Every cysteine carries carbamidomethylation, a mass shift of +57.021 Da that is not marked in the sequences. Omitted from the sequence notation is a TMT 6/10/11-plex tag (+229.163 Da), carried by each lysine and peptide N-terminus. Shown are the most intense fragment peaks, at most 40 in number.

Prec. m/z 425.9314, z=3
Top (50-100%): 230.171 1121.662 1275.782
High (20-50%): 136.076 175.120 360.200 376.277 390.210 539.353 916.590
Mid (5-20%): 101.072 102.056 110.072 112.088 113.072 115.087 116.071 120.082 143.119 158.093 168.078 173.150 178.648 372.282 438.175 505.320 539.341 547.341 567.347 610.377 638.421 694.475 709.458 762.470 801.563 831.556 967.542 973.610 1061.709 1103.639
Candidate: TLKDGQR - 95%
Theoretical neutral mass: 1274.7712 Da | Error: +0.9 ppm | Intensity explained: 42% | Bonds covered: 4 of 6 | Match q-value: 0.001 | Protein's organism: Cupriavidus necator | Measured neutral mass: 1274.772 Da
Interpreted peaks: Imm-Q (101.072) | Imm-R-NH3 (112.088) | y(1)-NH3 (158.093) | y(1) (175.120) | intact tag (230.171) | y(3) (360.200) | b(3) (801.563) | b(4) (916.590) | b(5) (973.610) | precursor (1275.782)

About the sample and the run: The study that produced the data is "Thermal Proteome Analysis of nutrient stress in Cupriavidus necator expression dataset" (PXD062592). Species of origin: Cupriavidus necator H16. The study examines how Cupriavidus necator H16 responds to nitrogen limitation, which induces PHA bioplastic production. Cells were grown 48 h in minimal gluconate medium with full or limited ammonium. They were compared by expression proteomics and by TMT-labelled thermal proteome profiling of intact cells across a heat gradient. Conditions of this sample: strain: H16; material: cells. Digested with trypsin. Instrument | Q Exactive. Note that fragments of known charge are reported as if singly charged.